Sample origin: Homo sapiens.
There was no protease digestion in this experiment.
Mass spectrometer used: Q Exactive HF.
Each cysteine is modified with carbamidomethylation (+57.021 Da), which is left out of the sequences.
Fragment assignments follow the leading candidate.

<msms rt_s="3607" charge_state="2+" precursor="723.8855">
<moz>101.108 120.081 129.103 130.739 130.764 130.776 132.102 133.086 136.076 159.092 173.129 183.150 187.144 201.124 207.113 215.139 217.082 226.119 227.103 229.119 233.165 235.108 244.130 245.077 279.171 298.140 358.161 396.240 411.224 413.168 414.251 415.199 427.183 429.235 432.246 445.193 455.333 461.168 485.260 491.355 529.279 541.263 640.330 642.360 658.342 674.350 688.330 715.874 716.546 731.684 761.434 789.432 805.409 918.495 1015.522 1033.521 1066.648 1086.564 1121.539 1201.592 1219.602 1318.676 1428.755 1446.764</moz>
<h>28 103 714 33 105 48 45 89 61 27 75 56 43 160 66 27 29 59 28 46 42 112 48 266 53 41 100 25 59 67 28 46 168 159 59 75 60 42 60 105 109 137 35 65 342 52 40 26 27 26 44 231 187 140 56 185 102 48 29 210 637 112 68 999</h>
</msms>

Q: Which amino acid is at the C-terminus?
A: It is valine (V).

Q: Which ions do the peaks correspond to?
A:
- y4+, 432.246
- y6+, 658.342
- y7+, 805.409
- y8+, 918.495
- y9+, 1033.521
- y10+, 1219.602
- y11+, 1318.676
- b3+, 414.251
- b4+, 529.279
- b5+, 642.360
- b6+, 789.432
- b8+, 1015.522
- b9+, 1086.564
- b10+, 1201.592
- y6-H2O+, 640.330
- b3-H2O+, 396.240
- a1+, 101.108
- a6+, 761.434
- parent+, 1446.764
- PEA internal, 298.140
- PEAD internal, 413.168
- WDL internal, 415.199
- PEADK internal, 541.263
- Imm-F, 120.081
- Imm-W, 159.092

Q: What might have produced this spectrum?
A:
1. KVWDLFPEADKV: high, 99%

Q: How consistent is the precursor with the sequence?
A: The computed m/z is 723.8850; the error is therefore +0.7 ppm.

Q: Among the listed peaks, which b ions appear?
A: b3, b4, b5, b6, b8, b9 and b10.